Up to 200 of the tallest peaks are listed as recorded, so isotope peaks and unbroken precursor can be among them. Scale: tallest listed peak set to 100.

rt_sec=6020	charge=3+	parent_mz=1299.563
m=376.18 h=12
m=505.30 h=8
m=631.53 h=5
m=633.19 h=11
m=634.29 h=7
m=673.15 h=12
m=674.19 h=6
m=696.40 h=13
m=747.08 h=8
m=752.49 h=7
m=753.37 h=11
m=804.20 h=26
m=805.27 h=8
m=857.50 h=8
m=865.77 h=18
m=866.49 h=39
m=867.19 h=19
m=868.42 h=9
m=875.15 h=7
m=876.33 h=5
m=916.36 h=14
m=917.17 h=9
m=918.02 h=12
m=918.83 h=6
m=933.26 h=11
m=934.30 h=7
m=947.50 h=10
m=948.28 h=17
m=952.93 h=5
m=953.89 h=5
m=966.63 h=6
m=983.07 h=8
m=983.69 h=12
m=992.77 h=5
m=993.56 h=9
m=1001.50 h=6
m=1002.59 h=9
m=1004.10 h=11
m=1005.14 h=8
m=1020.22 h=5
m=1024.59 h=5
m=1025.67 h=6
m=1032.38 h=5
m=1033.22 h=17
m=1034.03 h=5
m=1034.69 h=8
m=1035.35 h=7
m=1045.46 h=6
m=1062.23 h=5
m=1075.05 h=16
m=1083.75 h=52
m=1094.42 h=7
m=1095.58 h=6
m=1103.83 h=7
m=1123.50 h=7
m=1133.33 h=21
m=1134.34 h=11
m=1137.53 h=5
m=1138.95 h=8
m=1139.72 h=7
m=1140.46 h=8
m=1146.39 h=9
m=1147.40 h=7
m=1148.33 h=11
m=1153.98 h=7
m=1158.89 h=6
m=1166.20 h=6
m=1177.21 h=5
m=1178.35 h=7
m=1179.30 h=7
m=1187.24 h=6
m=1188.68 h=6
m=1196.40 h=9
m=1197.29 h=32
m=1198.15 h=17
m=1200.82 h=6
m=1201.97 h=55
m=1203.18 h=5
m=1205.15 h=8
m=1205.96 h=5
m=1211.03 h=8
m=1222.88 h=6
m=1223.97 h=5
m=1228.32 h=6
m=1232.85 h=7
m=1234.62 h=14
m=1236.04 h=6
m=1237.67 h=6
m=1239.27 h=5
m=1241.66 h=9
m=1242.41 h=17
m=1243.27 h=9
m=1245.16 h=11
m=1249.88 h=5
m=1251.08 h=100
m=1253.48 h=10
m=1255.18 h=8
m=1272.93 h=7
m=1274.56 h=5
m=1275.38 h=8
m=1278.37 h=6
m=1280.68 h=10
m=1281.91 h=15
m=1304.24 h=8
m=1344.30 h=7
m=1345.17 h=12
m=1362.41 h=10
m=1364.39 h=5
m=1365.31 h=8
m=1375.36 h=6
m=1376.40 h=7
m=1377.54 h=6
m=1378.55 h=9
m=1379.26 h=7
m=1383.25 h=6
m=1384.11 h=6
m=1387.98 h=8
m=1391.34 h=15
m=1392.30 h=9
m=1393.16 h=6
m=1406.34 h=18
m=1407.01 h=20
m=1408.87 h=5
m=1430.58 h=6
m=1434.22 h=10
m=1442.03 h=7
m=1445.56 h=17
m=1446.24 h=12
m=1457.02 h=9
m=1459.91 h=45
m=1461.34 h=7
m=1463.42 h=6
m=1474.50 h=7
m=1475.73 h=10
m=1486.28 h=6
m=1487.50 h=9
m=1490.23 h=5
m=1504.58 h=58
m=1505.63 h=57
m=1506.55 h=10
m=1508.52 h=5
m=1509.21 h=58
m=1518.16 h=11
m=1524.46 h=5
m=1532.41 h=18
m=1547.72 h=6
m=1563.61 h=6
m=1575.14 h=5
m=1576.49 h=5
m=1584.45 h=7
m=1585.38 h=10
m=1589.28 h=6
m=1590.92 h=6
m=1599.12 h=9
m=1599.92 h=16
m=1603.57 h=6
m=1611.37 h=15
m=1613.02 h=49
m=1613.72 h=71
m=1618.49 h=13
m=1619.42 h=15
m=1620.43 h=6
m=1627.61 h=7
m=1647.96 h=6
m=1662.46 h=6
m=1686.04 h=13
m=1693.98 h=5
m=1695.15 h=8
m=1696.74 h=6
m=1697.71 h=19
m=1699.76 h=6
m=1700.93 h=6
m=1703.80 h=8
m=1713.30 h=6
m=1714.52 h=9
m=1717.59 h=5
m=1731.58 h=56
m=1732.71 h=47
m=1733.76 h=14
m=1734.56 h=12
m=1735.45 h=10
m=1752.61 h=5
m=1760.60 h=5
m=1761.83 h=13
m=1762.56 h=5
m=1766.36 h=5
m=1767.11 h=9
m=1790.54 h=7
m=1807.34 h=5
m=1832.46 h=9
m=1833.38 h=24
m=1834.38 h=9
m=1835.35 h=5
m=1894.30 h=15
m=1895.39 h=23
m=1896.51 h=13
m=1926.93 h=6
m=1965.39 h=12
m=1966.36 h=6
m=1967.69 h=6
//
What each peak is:
376.18 → y1
505.30 → y2
633.19 → y3
804.20 → y5
933.26 → y6
1832.46 → y13
1083.75 → y16++
1197.29 → y18++
1253.48 → y19++
875.15 → b5
1004.10 → b6
1133.33 → b7
1391.34 → b9
1504.58 → b10
1618.49 → b11
1731.58 → b12
866.49 → b12++
983.69 → b14++
1033.22 → b15++
916.36 → y6-NH3
952.93 → y15-H3PO4++
1714.52 → b12-NH3
1138.95 → b17-H3PO4++
805.27 → y5 M+1
876.33 → b5 M+1
917.17 → y6-NH3 M+1
934.30 → y6 M+1
1005.14 → b6 M+1
1134.34 → b7 M+1
1392.30 → b9 M+1
1505.63 → b10 M+1
1619.42 → b11 M+1
1732.71 → b12 M+1
Proposed peptides: {"[TMT6plex]-EEEEEEEEEINIYAVT[Phospho]EEESDEEGNQEK[TMT6plex]": "80%", "[TMT6plex]-EEEEEEEEEINIYAVTEEES[Phospho]DEEGNQEK[TMT6plex]": "15%"}
Measured neutral mass: 3895.667 Da

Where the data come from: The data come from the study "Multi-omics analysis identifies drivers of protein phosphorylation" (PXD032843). Sample organism: Mus musculus. Conditions of this sample: strain: Collaborative Cross strains (mixed in multiplex); material: liver; treatment: fasted 6 hours; extract: Fe-NTA phosphopeptide enrichment; multiplexed samples: male and female mice of 58 Collaborative Cross strains plus pooled reference. The peptides come from proteins digested with trypsin. The fragments were produced by CID. MS2 resolution: low (0.5 m/z tolerance).